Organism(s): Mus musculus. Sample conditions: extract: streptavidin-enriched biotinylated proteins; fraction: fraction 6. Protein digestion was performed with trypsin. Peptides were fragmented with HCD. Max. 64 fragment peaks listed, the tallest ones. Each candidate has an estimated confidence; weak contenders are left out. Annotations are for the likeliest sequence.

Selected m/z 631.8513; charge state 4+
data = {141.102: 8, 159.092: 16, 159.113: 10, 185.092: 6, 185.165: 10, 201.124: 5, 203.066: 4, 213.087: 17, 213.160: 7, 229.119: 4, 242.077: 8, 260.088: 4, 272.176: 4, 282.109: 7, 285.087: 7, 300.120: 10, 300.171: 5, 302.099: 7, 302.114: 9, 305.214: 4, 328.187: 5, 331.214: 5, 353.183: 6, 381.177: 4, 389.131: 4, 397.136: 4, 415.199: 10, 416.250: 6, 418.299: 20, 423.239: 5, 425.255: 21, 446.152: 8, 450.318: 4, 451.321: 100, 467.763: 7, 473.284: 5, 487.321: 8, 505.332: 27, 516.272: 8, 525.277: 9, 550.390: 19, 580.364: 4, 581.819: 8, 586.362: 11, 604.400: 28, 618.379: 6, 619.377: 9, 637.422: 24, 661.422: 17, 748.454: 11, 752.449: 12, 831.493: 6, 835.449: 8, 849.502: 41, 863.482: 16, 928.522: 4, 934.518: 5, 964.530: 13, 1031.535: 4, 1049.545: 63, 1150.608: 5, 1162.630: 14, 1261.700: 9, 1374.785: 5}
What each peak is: imm W 159.092; internal DP-CO 185.092; internal LV-CO 185.165; internal DL-CO 201.124; internal SD 203.066; internal DP 213.087; internal LV 213.160; internal DL 229.119; internal GSD-H2O 242.077; internal GSD 260.088; internal IW-CO 272.176; internal PDS-H2O 282.109; internal PDS 300.120; internal IW 300.171; internal DAD 302.099; internal WD 302.114; intact tag 305.214; internal DLV 328.187; internal SDAD 389.131; internal IWD 415.199; y5-H2O++ 416.250; b1 418.299; y5++ 425.255; y1 451.321; b2-H2O 487.321; b2 505.332; y2 550.390; b3 604.400; y3 637.422; b4 661.422; b5 748.454; y4 752.449; y5-H2O 831.493; y5 849.502; b6 863.482; b7 934.518; y6 964.530; b8-H2O 1031.535; b8 1049.545; y7 1150.608; b9 1162.630; b10 1261.700; b11 1374.785
Top candidate: (tmtpro)-ISVGSDADLVIWDPDSVK(tmtpro)
Probability: 99%
PTMs: a TMTpro tag on the N-terminus and a TMTpro tag on K18
Calculated mass: 2523.3718 Da
Mass error: +1.7 ppm
Intensity explained: 81%
Cleavages seen: 17 of 17
Protein: Dihydropyrimidinase-related protein 2 (Dpysl2, O08553)
Position in protein: 401-418
Protein's organism: Mus musculus
Measured neutral mass: 2523.376 Da
Residues whose order the peaks leave open: none